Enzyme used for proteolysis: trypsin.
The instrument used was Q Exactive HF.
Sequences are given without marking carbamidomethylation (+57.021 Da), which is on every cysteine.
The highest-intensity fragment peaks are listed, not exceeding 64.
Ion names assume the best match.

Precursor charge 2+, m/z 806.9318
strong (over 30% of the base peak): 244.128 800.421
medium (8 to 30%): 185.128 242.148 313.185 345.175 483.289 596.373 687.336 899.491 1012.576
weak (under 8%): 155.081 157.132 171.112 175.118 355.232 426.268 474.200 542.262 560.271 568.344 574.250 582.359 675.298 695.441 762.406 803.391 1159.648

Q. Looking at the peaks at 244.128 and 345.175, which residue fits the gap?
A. Between the peaks lies a gap of 101.047, matching threonine (T), for which the residue mass is 101.048.

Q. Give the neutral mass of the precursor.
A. The m/z less the proton mass (1.00728), all multiplied by 2, is 1611.849 Da.

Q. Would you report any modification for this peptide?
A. Yes, the peptide bears oxidation on M12.

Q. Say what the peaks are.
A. 244.128 (y3 +PGA); 345.175 (y4 +T); 803.391 (y8); 185.128 (b2 +AI); 313.185 (b3 +Q); 426.268 (b4 +L); 483.289 (b5 +G); 596.373 (b6 +L); 695.441 (b7 +V); 474.200 (y5-18); 157.132 (a2); 155.081 (int. PG); 171.112 (int. LG); 242.148 (int. IQ); 355.232 (int. IQL); 560.271 (int. PTLM[Oxidation]T)

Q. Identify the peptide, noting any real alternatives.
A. AIQLGLVDPTLM[Oxidation]TPGA, high

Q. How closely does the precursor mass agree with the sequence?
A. Theory gives m/z 806.9344; the error is then -3.2 ppm.